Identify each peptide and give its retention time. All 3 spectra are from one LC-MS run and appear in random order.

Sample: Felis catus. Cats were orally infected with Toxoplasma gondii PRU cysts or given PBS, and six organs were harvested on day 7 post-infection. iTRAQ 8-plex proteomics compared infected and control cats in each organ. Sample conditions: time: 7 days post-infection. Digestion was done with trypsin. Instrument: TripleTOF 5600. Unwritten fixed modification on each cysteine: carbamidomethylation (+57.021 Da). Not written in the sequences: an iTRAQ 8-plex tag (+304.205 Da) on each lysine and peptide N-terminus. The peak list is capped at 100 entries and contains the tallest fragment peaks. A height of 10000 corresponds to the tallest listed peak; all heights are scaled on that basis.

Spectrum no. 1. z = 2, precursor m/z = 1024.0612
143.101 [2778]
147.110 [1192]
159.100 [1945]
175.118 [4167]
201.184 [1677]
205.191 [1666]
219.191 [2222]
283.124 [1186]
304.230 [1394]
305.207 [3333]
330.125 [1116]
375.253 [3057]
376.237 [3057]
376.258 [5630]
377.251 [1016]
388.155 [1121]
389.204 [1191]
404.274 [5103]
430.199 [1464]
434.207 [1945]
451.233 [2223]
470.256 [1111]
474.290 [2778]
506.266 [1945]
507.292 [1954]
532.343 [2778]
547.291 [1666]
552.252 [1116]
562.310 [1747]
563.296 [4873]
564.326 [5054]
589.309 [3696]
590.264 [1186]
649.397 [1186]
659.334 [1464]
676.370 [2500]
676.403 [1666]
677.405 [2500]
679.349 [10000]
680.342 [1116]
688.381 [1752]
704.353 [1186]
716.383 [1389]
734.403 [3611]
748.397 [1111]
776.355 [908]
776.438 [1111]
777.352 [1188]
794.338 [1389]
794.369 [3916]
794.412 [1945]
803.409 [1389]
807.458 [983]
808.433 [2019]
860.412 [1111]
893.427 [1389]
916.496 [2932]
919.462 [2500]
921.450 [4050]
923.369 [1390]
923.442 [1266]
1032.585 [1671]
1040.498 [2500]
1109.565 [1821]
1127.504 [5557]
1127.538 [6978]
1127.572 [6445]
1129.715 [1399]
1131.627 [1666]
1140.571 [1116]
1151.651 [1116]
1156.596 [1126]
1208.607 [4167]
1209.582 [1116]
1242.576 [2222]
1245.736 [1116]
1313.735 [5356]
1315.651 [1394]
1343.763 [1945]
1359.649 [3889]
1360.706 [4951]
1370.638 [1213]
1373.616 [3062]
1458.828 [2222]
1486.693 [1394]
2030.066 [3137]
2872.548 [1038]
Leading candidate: VQSDGQIVLVDDWIR
Estimated confidence: 99%
Matched peaks: y(1) = 175.12, y(3) = 474.29, y(4) = 589.31, y(5) = 704.35, y(6) = 803.41, y(7) = 916.50, y(11) = 1313.74, b(1) = 404.27, b(2) = 532.34, b(4) = 734.40, b(6) = 919.46, b(7) = 1032.59, b(8) = 1131.63, b(10) = 1343.76, b(11) = 1458.83, b(4)-H2O = 716.38
Eluted at 46.4 min

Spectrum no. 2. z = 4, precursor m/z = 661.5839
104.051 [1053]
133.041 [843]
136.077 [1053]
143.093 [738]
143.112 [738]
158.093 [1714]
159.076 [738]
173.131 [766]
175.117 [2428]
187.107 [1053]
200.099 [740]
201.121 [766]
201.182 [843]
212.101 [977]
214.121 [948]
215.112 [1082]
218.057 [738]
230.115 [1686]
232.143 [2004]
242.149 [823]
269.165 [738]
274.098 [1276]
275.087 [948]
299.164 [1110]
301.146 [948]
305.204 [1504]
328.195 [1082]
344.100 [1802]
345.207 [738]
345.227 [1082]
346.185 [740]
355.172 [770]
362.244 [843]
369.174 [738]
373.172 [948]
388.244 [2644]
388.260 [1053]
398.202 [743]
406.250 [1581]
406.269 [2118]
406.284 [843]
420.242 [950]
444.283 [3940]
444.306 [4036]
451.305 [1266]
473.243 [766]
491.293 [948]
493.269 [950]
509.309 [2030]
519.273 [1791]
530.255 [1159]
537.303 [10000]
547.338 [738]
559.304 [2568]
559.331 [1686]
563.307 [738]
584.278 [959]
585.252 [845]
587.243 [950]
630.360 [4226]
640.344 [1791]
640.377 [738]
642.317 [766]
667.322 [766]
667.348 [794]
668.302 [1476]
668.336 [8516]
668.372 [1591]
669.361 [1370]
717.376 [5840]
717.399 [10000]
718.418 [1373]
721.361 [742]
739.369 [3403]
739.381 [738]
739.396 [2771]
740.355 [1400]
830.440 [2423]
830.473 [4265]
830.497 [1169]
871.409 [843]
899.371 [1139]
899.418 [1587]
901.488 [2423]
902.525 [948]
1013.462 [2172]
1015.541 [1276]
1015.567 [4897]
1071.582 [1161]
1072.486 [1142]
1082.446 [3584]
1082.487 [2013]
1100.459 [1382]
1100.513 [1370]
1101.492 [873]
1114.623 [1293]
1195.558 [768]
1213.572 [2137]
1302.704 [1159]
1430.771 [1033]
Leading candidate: TMMACGGSIQTSVNALSADVLGR
Estimated confidence: 99%
Matched peaks: y(1) = 175.12, y(2) = 232.14, y(3) = 345.23, y(5) = 559.33, y(6) = 630.36, y(7) = 717.40, y(8) = 830.47, y(10) = 1015.54, y(11) = 1114.62, y(13) = 1302.70, y(14) = 1430.77, b(2) = 537.30, b(3) = 668.34, b(4) = 739.38, b(5) = 899.42, b(7) = 1013.46, b(9) = 1213.57, y(1)-NH3 = 158.09, y(2)-NH3 = 215.11, y(3)-NH3 = 328.20, b(4)-H2O = 721.36, b(8)-H2O = 1082.49, b(9)-H2O = 1195.56, a(2) = 509.31, a(3) = 640.34, int(SADV) = 373.17, imm. M = 104.05
Eluted at 48.1 min

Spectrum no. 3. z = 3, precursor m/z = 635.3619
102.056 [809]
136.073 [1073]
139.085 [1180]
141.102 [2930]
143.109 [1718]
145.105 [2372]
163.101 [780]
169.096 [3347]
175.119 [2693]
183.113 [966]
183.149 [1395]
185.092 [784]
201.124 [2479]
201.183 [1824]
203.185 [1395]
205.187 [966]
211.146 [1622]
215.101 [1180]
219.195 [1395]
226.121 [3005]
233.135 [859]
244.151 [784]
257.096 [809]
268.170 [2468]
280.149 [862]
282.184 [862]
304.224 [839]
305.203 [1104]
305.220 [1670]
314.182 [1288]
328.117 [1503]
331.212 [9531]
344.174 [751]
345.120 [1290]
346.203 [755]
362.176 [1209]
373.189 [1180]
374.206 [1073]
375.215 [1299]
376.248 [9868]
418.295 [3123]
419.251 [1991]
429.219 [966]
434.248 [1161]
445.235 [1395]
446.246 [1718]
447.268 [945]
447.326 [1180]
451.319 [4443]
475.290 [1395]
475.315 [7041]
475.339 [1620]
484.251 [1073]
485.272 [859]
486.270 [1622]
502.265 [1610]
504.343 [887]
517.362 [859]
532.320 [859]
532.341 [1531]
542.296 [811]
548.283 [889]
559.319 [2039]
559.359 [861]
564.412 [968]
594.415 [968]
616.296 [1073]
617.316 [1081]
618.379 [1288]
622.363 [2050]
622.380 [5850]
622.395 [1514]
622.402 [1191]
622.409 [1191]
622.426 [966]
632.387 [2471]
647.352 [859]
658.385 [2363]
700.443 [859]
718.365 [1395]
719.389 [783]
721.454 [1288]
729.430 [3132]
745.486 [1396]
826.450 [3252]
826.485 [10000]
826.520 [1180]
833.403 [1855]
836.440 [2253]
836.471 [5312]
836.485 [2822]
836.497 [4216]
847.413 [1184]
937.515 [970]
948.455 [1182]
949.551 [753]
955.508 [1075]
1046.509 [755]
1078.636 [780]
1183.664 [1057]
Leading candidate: AVFVDLEPAVIDGVR
Estimated confidence: 99%
Matched peaks: y(1) = 175.12, y(3) = 331.21, y(5) = 559.32, y(6) = 658.39, y(7) = 729.43, y(8) = 826.49, y(9) = 955.51, b(1) = 376.25, b(2) = 475.32, b(3) = 622.38, b(4) = 721.45, b(5) = 836.49, b(6) = 949.55, y(3)-NH3 = 314.18, y(5)-NH3 = 542.30, y(9)-H2O = 937.52, a(2) = 447.33, imm. E = 102.06
Eluted at 46.7 min